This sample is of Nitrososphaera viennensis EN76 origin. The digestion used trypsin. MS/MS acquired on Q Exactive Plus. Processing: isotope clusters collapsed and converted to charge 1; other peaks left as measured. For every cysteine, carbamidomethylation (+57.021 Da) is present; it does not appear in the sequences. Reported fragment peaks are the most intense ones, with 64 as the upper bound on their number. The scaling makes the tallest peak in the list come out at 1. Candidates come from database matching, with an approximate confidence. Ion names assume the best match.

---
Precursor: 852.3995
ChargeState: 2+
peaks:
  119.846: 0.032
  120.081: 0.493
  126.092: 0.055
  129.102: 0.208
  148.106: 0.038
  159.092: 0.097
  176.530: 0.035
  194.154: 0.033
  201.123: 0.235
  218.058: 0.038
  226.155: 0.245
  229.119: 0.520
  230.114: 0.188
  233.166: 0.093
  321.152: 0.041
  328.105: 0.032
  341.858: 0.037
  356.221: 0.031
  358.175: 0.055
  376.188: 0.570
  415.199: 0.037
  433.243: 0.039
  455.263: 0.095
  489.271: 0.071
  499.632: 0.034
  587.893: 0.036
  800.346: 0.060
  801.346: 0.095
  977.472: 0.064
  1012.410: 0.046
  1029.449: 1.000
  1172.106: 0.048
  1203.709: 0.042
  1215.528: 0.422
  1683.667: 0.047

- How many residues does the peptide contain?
  14 residues.

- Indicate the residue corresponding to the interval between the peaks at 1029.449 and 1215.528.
  The peaks are 186.079 apart, matching tryptophan (W) with residue mass 186.079.

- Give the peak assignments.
  m/z 230.114: y2 +PN
m/z 455.263: y4 +PK
m/z 1029.449: y9
m/z 1215.528: y10 +W
m/z 229.119: b2 +EV
m/z 376.188: b3 +F
m/z 489.271: b4 +I
m/z 358.175: b3-H2O
m/z 201.123: a2
m/z 218.058: int. GC
m/z 226.155: int. PK
m/z 120.081: Imm-F
m/z 159.092: Imm-W

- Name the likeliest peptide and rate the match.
  EVFIWPMEGCPKPN
Posterior probability: 99%

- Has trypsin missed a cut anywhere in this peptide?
  It has none.

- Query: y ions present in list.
  y2, y4, y9 and y10.

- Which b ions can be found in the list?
  b2, b3 and b4.

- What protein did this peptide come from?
  DUF2024 family protein (NVIE_026300, A0A060HK63), residues 97 to 110.